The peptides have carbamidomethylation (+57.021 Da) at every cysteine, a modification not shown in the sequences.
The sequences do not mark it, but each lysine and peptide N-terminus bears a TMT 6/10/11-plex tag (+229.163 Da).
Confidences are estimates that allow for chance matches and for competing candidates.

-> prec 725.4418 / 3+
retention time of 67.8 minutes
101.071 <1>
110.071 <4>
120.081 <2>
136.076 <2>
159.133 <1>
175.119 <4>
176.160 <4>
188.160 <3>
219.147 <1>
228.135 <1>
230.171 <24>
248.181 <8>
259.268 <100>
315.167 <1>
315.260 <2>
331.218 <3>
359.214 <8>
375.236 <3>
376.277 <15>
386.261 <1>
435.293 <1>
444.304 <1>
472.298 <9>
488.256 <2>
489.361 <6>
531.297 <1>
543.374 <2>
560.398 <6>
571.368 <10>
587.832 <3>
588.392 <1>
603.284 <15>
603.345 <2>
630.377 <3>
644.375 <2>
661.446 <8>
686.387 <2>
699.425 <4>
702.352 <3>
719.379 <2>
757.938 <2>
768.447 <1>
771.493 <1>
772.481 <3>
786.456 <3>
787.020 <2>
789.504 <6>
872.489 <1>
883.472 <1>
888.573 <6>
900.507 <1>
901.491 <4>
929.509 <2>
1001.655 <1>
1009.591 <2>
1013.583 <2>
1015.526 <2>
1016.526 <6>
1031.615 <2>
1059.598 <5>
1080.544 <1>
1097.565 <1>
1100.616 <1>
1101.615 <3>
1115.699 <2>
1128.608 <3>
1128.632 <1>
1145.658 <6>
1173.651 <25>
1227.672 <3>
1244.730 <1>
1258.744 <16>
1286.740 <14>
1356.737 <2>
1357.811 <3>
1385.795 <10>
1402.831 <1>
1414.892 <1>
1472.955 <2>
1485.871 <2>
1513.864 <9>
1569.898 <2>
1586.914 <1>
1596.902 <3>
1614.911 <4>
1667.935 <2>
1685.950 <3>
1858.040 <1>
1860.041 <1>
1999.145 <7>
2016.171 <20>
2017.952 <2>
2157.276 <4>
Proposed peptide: EEDVKNIVQTAIK (prob. 0.99)
Modifications: only the fixed ones
Precursor error: +5.0 ppm
Bond coverage: 12 of 12
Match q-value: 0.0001
From protein: Glucose 1-dehydrogenase (gdh, P12310)
Species: Bacillus subtilis
Residues whose order the peaks leave open: none
Explained peaks:
- 101.071: imm Q
- 230.171: tag ion
- 331.218: a1
- 359.214: b1
- 376.277: y1
- 488.256: b2
- 489.361: y2
- 543.374: y3-NH3
- 560.398: y3
- 603.284: b3
- 661.446: y4
- 702.352: b4
- 771.493: y5-H2O
- 772.481: y5-NH3
- 789.504: y5
- 888.573: y6
- 1001.655: y7
- 1115.699: y8
- 1145.658: a6
- 1173.651: b6
- 1258.744: a7
- 1286.740: b7
- 1357.811: a8
- 1385.795: b8
- 1472.955: y9
- 1485.871: a9
- 1513.864: b9
- 1586.914: a10
- 1596.902: b10-H2O
- 1614.911: b10
- 1667.935: b11-H2O
- 1685.950: b11

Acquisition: The biological material was derived from Bacillus subtilis PY79. Conditions of this sample: strain: PY79; material: mature spores; extract: high pH reversed-phase peptide fraction; fraction: 4. Proteins were proteolysed with trypsin. The measurements were made on Orbitrap Fusion.